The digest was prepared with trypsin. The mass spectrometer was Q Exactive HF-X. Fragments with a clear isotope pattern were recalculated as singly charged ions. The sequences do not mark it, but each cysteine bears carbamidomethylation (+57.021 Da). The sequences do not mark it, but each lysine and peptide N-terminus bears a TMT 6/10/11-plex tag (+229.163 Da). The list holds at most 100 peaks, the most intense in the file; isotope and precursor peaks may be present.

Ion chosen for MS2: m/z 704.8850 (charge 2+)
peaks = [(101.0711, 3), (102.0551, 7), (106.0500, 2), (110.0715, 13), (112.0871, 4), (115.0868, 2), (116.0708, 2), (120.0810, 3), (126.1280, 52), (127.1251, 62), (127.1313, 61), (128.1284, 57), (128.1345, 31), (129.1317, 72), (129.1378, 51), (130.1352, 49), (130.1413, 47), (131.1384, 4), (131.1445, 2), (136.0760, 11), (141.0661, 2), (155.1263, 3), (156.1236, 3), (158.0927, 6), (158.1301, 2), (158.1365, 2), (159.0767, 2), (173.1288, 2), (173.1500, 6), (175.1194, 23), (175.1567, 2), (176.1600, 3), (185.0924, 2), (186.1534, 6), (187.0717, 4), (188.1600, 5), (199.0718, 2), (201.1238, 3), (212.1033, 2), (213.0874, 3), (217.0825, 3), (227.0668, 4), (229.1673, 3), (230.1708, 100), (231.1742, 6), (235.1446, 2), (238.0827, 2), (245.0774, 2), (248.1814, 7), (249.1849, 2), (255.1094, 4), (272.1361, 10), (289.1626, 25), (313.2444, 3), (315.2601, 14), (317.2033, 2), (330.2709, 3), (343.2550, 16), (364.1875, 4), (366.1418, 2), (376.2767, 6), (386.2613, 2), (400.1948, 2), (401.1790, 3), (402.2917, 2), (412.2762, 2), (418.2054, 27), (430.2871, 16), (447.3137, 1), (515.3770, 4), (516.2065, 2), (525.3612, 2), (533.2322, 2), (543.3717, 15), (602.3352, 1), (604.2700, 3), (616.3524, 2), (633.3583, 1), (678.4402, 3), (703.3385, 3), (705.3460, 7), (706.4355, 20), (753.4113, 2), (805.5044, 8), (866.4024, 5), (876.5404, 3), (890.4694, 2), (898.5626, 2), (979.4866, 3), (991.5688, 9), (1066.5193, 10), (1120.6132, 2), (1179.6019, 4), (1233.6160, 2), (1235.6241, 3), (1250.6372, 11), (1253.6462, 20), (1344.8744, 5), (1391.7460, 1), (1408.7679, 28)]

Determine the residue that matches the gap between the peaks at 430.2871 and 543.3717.
The gap amounts to 113.0846; the matching residue is leucine or isoleucine (L/I) at residue mass 113.0841.

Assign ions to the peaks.
175.1194	y1 +R
289.1626	y2 +N
418.2054	y3 +E
533.2322	y4 +D
604.2700	y5 +A
866.4024	y7 +YV
979.4866	y8 +L
1066.5193	y9 +S
343.2550	b1 +L
430.2871	b2 +S
543.3717	b3 +L
805.5044	b5 +YV
876.5404	b6 +A
991.5688	b7 +D
1120.6132	b8 +E
158.0927	y1-NH3
272.1361	y2-NH3
400.1948	y3-H2O
401.1790	y3-NH3
516.2065	y4-NH3
412.2762	b2-H2O
525.3612	b3-H2O
315.2601	a1
402.2917	a2
515.3770	a3
1408.7679	precursor
364.1875	internal SLY
102.0551	imm. E
112.0871	imm. R-NH3
136.0760	imm. Y
230.1708	cleaved tag
126.1280	reporter ion
127.1251	reporter ion
127.1313	reporter ion
128.1284	reporter ion
128.1345	reporter ion
129.1317	reporter ion
129.1378	reporter ion
130.1352	reporter ion
130.1413	reporter ion
131.1384	reporter ion
131.1445	reporter ion
231.1742	cleaved tag isotope

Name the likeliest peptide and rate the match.
LSLYVADENR (confidence 99%)

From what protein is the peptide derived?
E3 ubiquitin-protein ligase NEDD4-like (NEDD4L, Q96PU5), residues 47 to 56.